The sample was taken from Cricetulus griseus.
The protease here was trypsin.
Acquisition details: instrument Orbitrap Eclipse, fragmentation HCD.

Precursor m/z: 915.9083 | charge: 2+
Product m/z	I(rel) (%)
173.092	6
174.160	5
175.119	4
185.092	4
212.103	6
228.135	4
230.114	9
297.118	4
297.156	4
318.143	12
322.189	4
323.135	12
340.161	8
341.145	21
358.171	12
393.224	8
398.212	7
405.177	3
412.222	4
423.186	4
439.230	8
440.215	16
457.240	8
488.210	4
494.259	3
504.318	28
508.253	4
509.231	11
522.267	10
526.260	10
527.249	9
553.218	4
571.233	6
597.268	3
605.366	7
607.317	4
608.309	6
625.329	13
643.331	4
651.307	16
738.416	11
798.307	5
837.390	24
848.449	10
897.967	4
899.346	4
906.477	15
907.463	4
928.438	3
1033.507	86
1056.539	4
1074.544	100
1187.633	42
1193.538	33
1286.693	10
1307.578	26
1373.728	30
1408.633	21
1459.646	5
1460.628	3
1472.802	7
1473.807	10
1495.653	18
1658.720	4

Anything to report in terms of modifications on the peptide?
Yes, it carries carbamidomethylation on C7.

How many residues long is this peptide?
15 residues long.

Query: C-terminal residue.
R, arginine.

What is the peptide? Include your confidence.
ATYSTNC(+57.02)PVWEEAFR
ID confidence: 0.99
Alternative assignments: nothing close

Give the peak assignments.
y8 at 1033.507; y9 at 1193.538; y10 at 1307.578; y6 at 837.390; y11 at 1408.633; y12 at 1495.653; y5 at 651.307; b3-H2O at 318.143; y4 at 522.267; y3 at 393.224; b2 at 173.092; b7 at 798.307; y1 at 175.119; y2 at 322.189; b4 at 423.186; y13 at 1658.720; y8-H2O^2 at 508.253; y9^2 at 597.268; b4-H2O at 405.177
Apparently also in the isolation window: QTQVSVLPEGGETPLFK/2 at m/z 915.48, with b2 at 230.114; b3 at 358.171; b4 at 457.240; y4 at 504.318; y5 at 605.366; y8 at 848.449; y10 at 1074.544; y11 at 1187.633; y12 at 1286.693; y13 at 1373.728; y14 at 1472.802